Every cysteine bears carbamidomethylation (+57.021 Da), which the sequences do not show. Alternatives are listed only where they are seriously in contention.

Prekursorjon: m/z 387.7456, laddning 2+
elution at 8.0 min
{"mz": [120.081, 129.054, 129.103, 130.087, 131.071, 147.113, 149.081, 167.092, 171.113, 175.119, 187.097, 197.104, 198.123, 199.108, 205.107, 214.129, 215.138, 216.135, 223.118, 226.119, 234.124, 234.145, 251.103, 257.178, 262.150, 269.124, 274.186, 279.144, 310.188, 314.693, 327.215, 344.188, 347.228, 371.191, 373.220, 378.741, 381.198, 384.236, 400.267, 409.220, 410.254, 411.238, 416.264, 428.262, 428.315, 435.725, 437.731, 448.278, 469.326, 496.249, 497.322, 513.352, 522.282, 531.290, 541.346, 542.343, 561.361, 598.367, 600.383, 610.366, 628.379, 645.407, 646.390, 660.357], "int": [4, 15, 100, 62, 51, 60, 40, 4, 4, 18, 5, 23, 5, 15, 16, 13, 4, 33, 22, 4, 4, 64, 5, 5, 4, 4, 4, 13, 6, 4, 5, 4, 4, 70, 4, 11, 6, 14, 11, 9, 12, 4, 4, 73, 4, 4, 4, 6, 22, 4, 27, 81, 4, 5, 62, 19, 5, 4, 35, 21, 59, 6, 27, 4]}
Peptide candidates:
- LRGTISK - 0.80
Identified fragments:
129.103: y1-18
130.087: y1-17
147.113: y1
216.135: y2-18
234.145: y2
310.188: b3-17
314.693: b6^2
327.215: b3
347.228: y3
378.741: p-18^2
400.267: a4
410.254: b4-18
411.238: b4-17
428.262: b4
448.278: y4
513.352: a5
541.346: b5
600.383: a6
610.366: b6-18
628.379: b6

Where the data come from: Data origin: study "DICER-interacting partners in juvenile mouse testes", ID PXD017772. This one is from Mus musculus. The sample: material: testis lysate; time: 17-18 days postpartum; treatment: anti-DICER immunoprecipitation; extract: immunoprecipitate, on-bead trypsin digest. Enzyme: trypsin. Acquisition details: instrument Q Exactive HF-X, fragmentation HCD.